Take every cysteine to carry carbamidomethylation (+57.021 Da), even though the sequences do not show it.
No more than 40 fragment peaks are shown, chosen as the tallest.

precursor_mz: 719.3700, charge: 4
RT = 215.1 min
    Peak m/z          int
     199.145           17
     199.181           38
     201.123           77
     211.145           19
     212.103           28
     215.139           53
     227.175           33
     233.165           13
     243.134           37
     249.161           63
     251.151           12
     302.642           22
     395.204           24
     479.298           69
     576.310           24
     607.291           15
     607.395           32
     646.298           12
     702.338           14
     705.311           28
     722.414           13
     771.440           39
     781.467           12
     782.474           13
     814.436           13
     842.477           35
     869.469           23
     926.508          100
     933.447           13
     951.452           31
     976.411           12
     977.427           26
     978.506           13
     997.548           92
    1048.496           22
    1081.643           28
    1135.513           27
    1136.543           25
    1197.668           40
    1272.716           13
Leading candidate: LSGDWNPLHIDPNFASLAGFDKPILH, very likely
Chemical formula: C134H196N34O37
Calculated mass: 2873.4501 Da
Intensity explained: 36%
Bond coverage: 7 of 25
Protein: Peroxisomal multifunctional enzyme type 2 (HSD17B4, P51659)
Protein positions: 507-532
Taxon: Homo sapiens
Order not fixed by the main ion series: L1-S2, G3-A15, S16-L17, G19-F20, P23-H26
Labelled peaks: {"y8": 926.508, "y9": 997.548, "b2": 201.123, "y4": 479.298, "y11": 1197.668, "y5": 607.395, "y6": 722.414, "y2-H2O": 251.151}

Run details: Material from Homo sapiens was analysed. Peptides were fragmented with HCD.